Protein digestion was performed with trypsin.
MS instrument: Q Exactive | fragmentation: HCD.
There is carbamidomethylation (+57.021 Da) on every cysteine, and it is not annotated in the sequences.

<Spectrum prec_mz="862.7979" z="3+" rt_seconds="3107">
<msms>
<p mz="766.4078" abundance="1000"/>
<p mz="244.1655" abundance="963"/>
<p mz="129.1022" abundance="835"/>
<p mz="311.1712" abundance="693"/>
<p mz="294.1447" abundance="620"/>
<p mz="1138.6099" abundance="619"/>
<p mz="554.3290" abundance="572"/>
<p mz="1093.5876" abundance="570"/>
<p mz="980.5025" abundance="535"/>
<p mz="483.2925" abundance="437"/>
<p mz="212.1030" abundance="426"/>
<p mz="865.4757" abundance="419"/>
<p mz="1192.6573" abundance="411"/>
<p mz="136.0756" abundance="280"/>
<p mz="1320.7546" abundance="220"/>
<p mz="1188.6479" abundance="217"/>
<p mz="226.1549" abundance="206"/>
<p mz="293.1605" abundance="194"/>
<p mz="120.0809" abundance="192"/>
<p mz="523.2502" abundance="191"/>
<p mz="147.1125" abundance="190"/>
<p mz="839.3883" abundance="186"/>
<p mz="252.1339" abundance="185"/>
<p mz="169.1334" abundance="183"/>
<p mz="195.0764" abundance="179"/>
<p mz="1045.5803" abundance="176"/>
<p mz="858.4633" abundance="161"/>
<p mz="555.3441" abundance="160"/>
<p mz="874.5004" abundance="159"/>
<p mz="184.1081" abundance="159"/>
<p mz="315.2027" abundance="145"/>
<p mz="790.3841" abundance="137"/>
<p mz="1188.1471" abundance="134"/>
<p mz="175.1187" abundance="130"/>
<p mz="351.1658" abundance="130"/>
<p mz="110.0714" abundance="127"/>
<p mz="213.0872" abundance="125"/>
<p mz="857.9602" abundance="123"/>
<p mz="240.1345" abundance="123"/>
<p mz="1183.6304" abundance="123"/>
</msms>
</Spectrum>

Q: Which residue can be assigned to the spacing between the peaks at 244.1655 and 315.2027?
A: Gap of 71.0372 observed, consistent with residue mass 71.0371 for alanine (A).

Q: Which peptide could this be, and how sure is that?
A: NPVGEDQVNLTVKVIDVPDAPAAPK (confidence 99%)

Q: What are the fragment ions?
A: 147.11 = y1 +K, 244.17 = y2 +P, 315.20 = y3 +A, 483.29 = y5 +PA, 554.33 = y6 +A, 766.41 = y8 +PD, 865.48 = y9 +V, 980.50 = y10 +D, 1093.59 = y11 +I, 1192.66 = y12 +V, 1320.75 = y13 +K, 874.50 = y17²⁺, 1045.58 = y20²⁺ +DQV, 1138.61 = y22²⁺ +GE, 1188.15 = y23²⁺ +V, 212.10 = b2 +NP, 311.17 = b3 +V, 839.39 = b8, 129.10 = y1-H2O, 226.15 = y2-H2O, 195.08 = b2-NH3, 293.16 = b3-H2O, 294.14 = b3-NH3, 351.17 = b4-NH3, 184.11 = a2, 213.09 = int(PD), 240.13 = int(APA), 523.25 = int(PDAPAA), 1188.65 = y23²⁺ M+1